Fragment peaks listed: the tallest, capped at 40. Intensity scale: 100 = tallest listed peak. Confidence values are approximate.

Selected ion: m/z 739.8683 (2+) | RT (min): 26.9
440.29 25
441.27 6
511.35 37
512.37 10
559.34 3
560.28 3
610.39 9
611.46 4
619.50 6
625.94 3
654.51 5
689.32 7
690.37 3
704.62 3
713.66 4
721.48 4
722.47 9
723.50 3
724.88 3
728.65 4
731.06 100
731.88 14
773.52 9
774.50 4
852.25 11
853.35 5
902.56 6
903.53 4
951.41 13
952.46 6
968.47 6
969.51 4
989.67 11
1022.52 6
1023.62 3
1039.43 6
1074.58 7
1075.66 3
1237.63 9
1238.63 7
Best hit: QLYGDEYVAPAPR
Probability: 99%
Not ruled out: n/a
Theoretical neutral mass: 1477.7201 Da
Error: +1.3 ppm
Backbone bonds with an ion: 7 of 12
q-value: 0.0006
Protein: DNA topoisomerase 1 (topA, P9WG49)
Taxon: Mycobacterium tuberculosis
Explained peaks: 440.29 y4 | 441.27 y4 isotope | 511.35 y5 | 512.37 y5 isotope | 559.34 b5-H2O | 610.39 y6 | 611.46 y6 isotope | 619.50 y11^2 | 689.32 b6-NH3 | 690.37 b6-NH3 isotope | 731.06 prec-H2O^2 | 773.52 y7 | 774.50 y7 isotope | 852.25 b7-NH3 | 853.35 b7-NH3 isotope | 902.56 y8 | 903.53 y8 isotope | 951.41 b8-NH3 | 952.46 b8-NH3 isotope | 968.47 b8 | 969.51 b8 isotope | 1022.52 b9-NH3 | 1023.62 b9-NH3 isotope | 1039.43 b9 | 1074.58 y10 | 1075.66 y10 isotope | 1237.63 y11 | 1238.63 y11 isotope

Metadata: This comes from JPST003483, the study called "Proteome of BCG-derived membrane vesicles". Species: Mycobacterium tuberculosis variant bovis BCG. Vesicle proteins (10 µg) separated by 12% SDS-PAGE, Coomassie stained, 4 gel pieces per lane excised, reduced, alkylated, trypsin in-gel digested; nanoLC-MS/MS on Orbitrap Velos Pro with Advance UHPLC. Experimental condition: strain: BCG; material: membrane vesicles; extract: SDS-PAGE in-gel tryptic digest. The digestion used trypsin. The peptides were measured on LTQ Orbitrap Velos Pro. Fragments were measured at unit resolution, so match them within 0.5 m/z.